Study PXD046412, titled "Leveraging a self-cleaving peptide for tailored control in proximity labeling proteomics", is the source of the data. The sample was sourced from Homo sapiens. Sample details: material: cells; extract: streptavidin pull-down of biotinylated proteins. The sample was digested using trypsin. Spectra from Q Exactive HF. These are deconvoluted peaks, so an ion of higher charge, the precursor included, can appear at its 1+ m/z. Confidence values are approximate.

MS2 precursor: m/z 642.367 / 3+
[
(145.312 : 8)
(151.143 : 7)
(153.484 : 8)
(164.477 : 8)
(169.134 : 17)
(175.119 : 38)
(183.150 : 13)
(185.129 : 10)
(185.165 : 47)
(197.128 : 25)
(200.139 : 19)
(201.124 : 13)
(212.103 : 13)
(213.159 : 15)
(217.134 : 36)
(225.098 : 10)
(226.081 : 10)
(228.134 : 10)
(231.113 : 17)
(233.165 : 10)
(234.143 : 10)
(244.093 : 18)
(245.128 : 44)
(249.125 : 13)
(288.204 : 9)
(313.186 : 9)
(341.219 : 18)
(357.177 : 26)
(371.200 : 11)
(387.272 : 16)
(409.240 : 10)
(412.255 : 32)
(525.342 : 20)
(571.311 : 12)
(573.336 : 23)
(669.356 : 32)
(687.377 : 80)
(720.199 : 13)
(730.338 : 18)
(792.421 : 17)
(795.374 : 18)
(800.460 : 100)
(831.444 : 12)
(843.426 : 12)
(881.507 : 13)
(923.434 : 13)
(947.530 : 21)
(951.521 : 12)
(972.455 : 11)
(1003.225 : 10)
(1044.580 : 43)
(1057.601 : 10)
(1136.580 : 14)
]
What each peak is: 800.460 y7, 687.377 y6, 175.119 y1, 669.356 y6-H2O, 200.139 b2, 571.311 b6, 371.200 b4, 313.186 int(QAI)
Best candidate: AKGNLSLLEQAIALQAER
Assignment confidence: fairly confident, 90%
PTMs: none | Chemical formula: C83H145N25O27 | Calculated monoisotopic mass: 1924.0742 Da | Explained intensity: 28% | Bond coverage: 6 of 17 | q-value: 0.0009 | Source protein: Suppression of tumorigenicity 18 protein (ST18, O60284) | Residues: 299-316 | Organism: Homo sapiens | Measured neutral mass: 1924.079 Da | Order taken from the database: A1-K2, G3-N4, L5-S6, L7-A11, A13-E17